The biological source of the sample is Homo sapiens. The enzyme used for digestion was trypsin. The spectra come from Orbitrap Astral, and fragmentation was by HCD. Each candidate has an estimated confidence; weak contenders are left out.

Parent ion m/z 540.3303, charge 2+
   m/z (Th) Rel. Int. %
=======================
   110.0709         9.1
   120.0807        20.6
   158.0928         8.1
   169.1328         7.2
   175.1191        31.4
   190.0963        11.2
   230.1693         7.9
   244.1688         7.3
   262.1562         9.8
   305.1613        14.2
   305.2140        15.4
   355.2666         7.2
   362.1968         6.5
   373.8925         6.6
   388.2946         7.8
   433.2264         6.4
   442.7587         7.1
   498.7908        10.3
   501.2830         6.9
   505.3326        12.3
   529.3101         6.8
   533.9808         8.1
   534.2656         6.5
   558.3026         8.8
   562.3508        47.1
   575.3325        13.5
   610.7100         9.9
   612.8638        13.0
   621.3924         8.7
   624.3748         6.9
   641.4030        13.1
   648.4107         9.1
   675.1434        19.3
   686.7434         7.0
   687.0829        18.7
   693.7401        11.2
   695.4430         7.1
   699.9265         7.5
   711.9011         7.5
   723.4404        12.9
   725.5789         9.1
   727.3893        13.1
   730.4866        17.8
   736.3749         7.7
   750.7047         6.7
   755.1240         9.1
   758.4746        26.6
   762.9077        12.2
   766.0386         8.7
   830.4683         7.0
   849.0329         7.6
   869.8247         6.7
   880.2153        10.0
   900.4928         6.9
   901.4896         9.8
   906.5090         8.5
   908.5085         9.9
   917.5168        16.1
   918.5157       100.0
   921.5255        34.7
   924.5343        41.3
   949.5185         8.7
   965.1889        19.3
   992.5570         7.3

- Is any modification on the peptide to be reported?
  Yes, this peptide has a TMTpro tag on the N-terminus.

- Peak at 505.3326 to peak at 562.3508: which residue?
  It works out to 57.0182, which fits glycine (G) (residue mass 57.0215).

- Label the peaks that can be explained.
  {"175.12": "y1 +R", "575.33": "y5", "505.33": "b2 +[+304.2071]-SI", "562.35": "b3 +G", "758.47": "b5 +PV", "158.09": "y1-NH3", "305.16": "y2-NH3", "501.28": "y4-NH3", "558.30": "y5-NH3", "641.40": "b4-H2O", "120.08": "immonium F", "305.21": "intact tag"}

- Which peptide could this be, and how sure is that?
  {"[+304.2071]-SIGPVFR": 0.85}

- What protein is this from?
  Aspartate--tRNA ligase, cytoplasmic (DARS1, P14868), residues 267 to 273.

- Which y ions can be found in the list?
  y1 and y5.

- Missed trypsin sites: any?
  None were missed.